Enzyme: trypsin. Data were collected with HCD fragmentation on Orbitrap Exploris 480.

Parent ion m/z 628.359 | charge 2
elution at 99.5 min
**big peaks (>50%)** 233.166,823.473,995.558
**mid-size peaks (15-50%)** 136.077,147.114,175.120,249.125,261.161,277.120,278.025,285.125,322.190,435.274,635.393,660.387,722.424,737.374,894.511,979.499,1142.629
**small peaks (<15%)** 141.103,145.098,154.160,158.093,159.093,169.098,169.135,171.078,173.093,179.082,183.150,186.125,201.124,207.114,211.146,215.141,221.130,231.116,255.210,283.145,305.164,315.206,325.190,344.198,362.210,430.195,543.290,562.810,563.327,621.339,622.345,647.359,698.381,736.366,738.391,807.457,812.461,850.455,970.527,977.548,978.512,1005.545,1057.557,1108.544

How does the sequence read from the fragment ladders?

The precursor has m/z 628.359 and charge 2+, which gives a neutral mass of 1254.703 Da.

y series, read from the C-terminus, starting from water plus a proton (19.018):
y1 175.120: +156.102 = R
y2 322.190: +147.070 = F
y3 435.274: +113.084 = L/I
y5 635.393: +200.119 = a gap that fits L/I + S, or T + V (order open)
y6 722.424: +87.031 = S
y7 823.473: +101.049 = T
y8 894.511: +71.038 = A
y9 995.558: +101.047 = T
y10 1142.629: +147.071 = F
Last y ion to whole peptide (MH+): 113.08 = L/I

The b ions, taken from the N-terminus, build up from a proton (1.007):
b2 261.161: +260.154 = a gap that fits F + L/I (order open)
b3 362.210: +101.049 = T

The steps fix LFTATS(200.119 Da)LFR, where a mass stands for residues that they leave open. I and L are not distinguished.

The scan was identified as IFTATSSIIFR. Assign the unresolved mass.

SI accounts for the 200.119 gap (calc. 200.116).
Calculated mass 1254.697 Da; observed 1254.703 Da.

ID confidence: firm
Explained peaks: 145.098: int(TA-CO), 158.093: y1-NH3, 173.093: int(TA), 175.120: y1, 201.124: int(SI), 221.130: int(FT-CO), 231.116: int(FT-H2O), 233.166: a2, 249.125: int(FT), 261.161: b2, 305.164: y2-NH3, 322.190: y2, 344.198: b3-H2O, 362.210: b3, 435.274: y3, 562.810: y10-H2O++, 635.393: y5, 722.424: y6, 823.473: y7, 894.511: y8, 977.548: y9-H2O, 995.558: y9, 1142.629: y10